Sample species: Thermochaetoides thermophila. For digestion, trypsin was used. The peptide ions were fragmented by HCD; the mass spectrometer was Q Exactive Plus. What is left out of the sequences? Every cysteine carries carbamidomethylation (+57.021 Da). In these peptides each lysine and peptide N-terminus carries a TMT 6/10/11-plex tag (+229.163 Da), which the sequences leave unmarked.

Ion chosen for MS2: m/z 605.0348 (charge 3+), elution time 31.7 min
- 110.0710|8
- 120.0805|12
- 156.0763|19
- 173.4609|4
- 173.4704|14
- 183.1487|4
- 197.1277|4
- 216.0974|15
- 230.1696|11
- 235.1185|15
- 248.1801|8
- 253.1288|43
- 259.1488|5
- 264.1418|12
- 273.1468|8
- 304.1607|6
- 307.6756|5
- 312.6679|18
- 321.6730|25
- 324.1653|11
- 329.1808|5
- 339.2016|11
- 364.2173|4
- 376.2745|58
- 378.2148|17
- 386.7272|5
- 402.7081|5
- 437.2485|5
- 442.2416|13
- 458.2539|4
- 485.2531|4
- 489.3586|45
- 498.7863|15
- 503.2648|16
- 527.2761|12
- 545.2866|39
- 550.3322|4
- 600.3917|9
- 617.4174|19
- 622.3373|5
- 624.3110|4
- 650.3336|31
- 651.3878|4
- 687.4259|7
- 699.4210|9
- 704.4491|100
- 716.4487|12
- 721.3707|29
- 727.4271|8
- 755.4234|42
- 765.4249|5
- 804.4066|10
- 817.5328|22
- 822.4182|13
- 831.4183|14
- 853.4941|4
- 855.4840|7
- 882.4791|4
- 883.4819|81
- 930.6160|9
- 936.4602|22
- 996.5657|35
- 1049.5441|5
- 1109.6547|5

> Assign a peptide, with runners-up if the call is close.
NNSPIQLISQLK
Estimated confidence: 0.99

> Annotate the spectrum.
y1 (376.27), y2 (489.36), y3 (617.42), y4 (704.45), y5 (817.53), y6 (930.62), b2 (458.25), b3 (545.29), b5 (755.42), b6 (883.48), b7 (996.57), b8 (1109.65), y3-NH3 (600.39), y4-NH3 (687.43), b3-H2O (527.28), a5 (727.43), a6 (855.48), SQ internal (216.10), ISQ internal (329.18), PIQ internal (339.20), cleaved tag (230.17)

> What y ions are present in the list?
y1, y2, y3, y4, y5 and y6.

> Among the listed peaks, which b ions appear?
b2, b3, b5, b6, b7 and b8.

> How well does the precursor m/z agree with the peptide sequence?
Expected m/z 605.0364; deviation -2.7 ppm.

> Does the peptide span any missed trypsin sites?
No, none.